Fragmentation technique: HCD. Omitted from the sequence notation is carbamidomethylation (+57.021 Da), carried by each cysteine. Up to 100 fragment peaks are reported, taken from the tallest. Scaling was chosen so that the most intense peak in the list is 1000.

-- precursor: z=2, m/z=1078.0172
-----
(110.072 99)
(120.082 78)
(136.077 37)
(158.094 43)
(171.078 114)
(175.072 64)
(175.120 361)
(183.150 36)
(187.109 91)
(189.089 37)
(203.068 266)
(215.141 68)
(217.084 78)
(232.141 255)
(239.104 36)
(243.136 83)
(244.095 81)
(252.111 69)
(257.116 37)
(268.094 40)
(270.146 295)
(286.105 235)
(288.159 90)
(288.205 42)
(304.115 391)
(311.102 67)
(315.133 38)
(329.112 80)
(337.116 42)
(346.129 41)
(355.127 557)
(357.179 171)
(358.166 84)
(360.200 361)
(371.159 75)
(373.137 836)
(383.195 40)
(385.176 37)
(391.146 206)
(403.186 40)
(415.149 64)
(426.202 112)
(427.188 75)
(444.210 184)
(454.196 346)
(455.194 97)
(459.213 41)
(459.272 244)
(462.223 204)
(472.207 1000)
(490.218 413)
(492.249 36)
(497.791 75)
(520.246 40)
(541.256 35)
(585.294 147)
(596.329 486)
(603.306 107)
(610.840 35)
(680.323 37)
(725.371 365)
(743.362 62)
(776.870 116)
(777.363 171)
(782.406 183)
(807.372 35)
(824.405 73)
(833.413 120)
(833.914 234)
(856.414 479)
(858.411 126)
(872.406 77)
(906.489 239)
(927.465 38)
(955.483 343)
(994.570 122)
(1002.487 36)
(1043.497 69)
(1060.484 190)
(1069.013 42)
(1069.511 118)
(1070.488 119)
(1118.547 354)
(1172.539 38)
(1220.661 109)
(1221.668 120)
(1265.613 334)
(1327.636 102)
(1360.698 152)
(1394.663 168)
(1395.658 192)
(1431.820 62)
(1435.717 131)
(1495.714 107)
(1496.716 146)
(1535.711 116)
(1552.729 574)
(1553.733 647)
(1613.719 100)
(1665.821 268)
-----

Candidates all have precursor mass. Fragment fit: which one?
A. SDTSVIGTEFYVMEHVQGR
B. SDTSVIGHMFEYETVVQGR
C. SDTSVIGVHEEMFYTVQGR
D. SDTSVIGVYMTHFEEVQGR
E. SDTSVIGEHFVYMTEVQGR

Answer: A, SDTSVIGTEFYVMEHVQGR. How many b and y ions match? 21 for A, 14 for B, 14 for C, 14 for D and 15 for E.

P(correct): 99%
Fragment annotation: 472.207 b5-H2O, 373.137 b4-H2O, 1553.733 y13 M+1, 1552.729 y13, 596.329 y5, 856.414 y7, 490.218 b5, 304.115 b3, 725.371 y6, 360.200 y3, 175.120 y1, 1118.547 y9, 955.483 y8, 1265.613 y10, 270.146 internal TSV-H2O, 1665.821 y14, 203.068 b2, 232.141 y2, 459.272 y4, 286.105 b3-H2O, 833.914 y14++ M+1, 391.146 b4, 462.223 a5, 1395.658 y11 M+1, 1394.663 y11, 585.294 b6-H2O, 1496.716 y12 M+1, 833.413 y14++, 1069.511 precursor-NH3++, 776.870 y13++, 1535.711 y13-NH3, 171.078 internal TS-H2O, 603.306 b6, 1495.714 y12, 110.072 H immonium, 187.109 internal SV, 288.159 internal TSV, 217.084 internal DT, 120.082 F immonium, 872.406 b9-H2O, 824.405 y14-H2O++, 175.072 a2, 743.362 b8-H2O, 158.094 y1-NH3, 1069.013 precursor-H2O++, 403.186 internal DTSV, 189.089 internal TS, 136.077 Y immonium